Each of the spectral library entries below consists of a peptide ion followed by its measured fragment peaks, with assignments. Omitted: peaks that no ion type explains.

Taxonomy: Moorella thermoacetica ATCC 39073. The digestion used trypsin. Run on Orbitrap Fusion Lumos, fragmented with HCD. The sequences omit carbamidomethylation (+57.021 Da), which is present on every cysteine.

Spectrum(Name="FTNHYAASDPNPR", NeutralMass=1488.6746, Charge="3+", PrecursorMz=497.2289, m_z=np.array([110.0716, 120.0810, 136.0759, 158.0919, 175.1193, 212.1021, 221.1282, 242.1370, 252.1091, 255.1450, 272.1718, 353.1577, 386.2145, 415.1691, 472.2318, 483.2676, 500.2240, 580.2853, 598.2916, 658.2916, 663.2878, 685.3202, 706.3287, 734.3255, 756.3663, 777.3662, 805.3626, 827.4001, 990.4598]), int=np.array([94, 348, 252, 43, 141, 70, 45, 131, 55, 119, 220, 63, 115, 42, 68, 999, 74, 56, 39, 76, 69, 75, 63, 97, 52, 65, 47, 44, 38]), ann=["imm H", "imm F", "imm Y", "y1-NH3", "y1", "internal PN", "a2", "y4++", "internal NH", "y2-NH3", "y2", "internal TNH", "y3", "internal NHY", "a4", "y4", "b4", "y5-H2O", "y5", "b12++", "b5", "y6", "a6", "b6", "y7", "a7", "b7", "y8", "y9"])
ID confidence: 90%

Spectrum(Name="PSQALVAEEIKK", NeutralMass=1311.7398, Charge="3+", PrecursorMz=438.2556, m_z=np.array([129.1026, 130.0862, 147.1130, 275.2083, 295.1418, 313.1513, 384.1870, 388.2910, 469.2757, 497.2717, 517.3387, 646.3702, 717.4147, 816.4877]), int=np.array([837, 384, 643, 336, 162, 366, 999, 169, 250, 570, 203, 475, 863, 295]), ann=["y1-H2O", "y1-NH3", "y1", "y2", "b3-H2O", "b3", "b4", "y3", "a5", "b5", "y4", "y5", "y6", "y7"])
ID confidence: 99%

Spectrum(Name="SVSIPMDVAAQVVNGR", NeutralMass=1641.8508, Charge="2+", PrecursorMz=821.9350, m_z=np.array([159.1126, 175.1194, 187.1077, 256.1292, 274.1406, 344.1270, 346.1795, 628.8260, 743.4190, 814.4539, 913.5164, 1028.5459, 1159.5715, 1256.6415]), int=np.array([125, 167, 127, 280, 180, 105, 78, 72, 112, 182, 143, 124, 100, 999]), ann=["a2", "y1", "b2", "b3-H2O", "b3", "internal PMD", "y3", "y12++", "y7", "y8", "y9", "y10", "y11", "y12"])
ID confidence: 99%